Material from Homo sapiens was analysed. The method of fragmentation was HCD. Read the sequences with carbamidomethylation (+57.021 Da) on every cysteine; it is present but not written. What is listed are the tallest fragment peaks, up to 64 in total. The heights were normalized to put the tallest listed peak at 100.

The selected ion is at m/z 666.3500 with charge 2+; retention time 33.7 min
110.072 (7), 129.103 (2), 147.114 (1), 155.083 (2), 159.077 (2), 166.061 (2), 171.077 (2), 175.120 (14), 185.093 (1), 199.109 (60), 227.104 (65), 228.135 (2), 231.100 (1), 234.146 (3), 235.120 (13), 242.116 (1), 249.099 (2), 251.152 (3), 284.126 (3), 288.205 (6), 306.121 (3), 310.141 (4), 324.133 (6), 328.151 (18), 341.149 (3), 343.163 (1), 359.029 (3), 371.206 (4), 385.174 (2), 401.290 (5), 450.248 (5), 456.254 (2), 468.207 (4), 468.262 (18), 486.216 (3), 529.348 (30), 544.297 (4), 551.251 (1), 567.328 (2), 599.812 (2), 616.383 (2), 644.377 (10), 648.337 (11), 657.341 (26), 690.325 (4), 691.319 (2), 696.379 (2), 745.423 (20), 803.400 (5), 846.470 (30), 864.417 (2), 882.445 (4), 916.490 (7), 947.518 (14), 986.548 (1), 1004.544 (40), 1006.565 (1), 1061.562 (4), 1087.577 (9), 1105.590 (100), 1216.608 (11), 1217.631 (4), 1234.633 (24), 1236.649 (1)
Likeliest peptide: PETGTTTDQLLR [0.99]
Molecular formula: C55H94N16O22; Error: +9.4 ppm; Bonds covered: 11 of 11
Fragment annotation:
* 159.077 = int. TG
* 175.120 = y1
* 199.109 = a2
* 227.104 = b2
* 231.100 = int. ET
* 288.205 = y2
* 310.141 = b3-H2O
* 328.151 = b3
* 385.174 = b4
* 401.290 = y3
* 468.207 = b5-H2O
* 486.216 = b5
* 529.348 = y4
* 544.297 = y10-H2O(2+)
* 644.377 = y5
* 657.341 = p-H2O(2+)
* 745.423 = y6
* 846.470 = y7
* 947.518 = y8
* 1004.544 = y9
* 1087.577 = y10-H2O
* 1105.590 = y10
* 1216.608 = y11-H2O
* 1234.633 = y11